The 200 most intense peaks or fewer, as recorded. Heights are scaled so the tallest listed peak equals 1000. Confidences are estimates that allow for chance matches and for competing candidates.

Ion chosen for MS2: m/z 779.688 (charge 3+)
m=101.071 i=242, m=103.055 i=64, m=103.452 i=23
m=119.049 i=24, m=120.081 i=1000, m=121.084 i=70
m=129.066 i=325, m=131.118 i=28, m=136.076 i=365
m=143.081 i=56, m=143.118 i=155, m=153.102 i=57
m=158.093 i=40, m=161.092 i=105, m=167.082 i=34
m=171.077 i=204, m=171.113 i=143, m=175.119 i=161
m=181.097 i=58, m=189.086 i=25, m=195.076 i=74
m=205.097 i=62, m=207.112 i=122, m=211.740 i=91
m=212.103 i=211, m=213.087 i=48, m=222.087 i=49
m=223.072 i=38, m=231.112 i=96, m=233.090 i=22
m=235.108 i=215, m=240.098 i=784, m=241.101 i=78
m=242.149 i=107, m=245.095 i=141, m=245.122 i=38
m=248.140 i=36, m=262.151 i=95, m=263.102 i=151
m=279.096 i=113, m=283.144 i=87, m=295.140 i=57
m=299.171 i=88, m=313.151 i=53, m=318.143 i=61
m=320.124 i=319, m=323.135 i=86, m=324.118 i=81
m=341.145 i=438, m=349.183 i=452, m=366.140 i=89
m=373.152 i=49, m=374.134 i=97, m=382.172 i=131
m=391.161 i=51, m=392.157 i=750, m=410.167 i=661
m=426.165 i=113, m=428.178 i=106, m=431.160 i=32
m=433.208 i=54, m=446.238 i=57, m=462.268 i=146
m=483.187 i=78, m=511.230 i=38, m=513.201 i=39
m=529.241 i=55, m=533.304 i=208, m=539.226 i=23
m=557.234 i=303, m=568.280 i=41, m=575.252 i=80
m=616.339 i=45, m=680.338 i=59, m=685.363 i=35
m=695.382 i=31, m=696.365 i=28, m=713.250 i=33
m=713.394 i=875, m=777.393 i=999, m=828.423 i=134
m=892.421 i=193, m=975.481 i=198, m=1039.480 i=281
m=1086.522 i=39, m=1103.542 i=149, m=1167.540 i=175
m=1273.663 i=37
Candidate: (-17.03)-QQTSFYDFGLQFDPM(+15.99)AISSR [99%]
Elemental formula: C105H149N25O34S | Calculated monoisotopic mass: 2336.0419 Da | Share of listed intensity explained: 79% | Protein's organism: Cupriavidus necator | Observed mass: 2336.042 Da | Order not shown by the fragments: Q1-Q2, Y6-L10
Ions assigned:
101.071,imm. Q
120.081,imm. F
121.084,imm. F isotope
136.076,imm. Y
143.118,int GL-CO
158.093,y1-NH3
161.092,int TS-CO
171.077,int TS-H2O
171.113,int GL
175.119,y1
189.086,int TS
205.097,int FG
207.112,int SF-CO
212.103,a2
213.087,int DP
222.087,b2-H2O
223.072,b2-NH3
235.108,int SF
240.098,b2
241.101,b2 isotope
242.149,int LQ
245.095,int PM(+15.99)
245.122,y2-NH3
262.151,y2
263.102,int DF
279.096,int YD
299.171,int GLQ
313.151,a3
320.124,int DFG
323.135,b3-H2O
324.118,b3-NH3
341.145,b3
349.183,y3
391.161,int QFD
410.167,b4-H2O
426.165,int FYD
428.178,b4
431.160,int DPM(+15.99)A
433.208,int DFGL
446.238,int FGLQ
462.268,y4
483.187,int YDFG
513.201,int SFYD
533.304,y5
557.234,b5-H2O
575.252,b5
616.339,y6-CH4SO
680.338,y6
713.394,y7-CH4SO
777.393,y7
828.423,y8-CH4SO
892.421,y8
1039.480,y9
1103.542,y10-CH4SO
1167.540,y10

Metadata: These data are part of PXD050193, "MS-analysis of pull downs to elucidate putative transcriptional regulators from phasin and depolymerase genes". The biological source of the sample is Cupriavidus necator H16. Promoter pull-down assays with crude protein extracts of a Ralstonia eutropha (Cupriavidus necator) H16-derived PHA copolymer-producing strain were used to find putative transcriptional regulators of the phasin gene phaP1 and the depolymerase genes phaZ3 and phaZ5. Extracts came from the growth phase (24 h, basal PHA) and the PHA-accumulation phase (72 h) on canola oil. The sample: strain: Re2058/pCB113 (derived from H16); material: promoter pull-down eluate from crude protein extract; medium: mineral salts medium with canola oil and urea; treatment: promoter DNA pull-down. Protease for the digest: trypsin. The experiment used Q Exactive HF as its mass spectrometer. Fragment m/z values are singly charged equivalents where a charge could be assigned, and as recorded otherwise.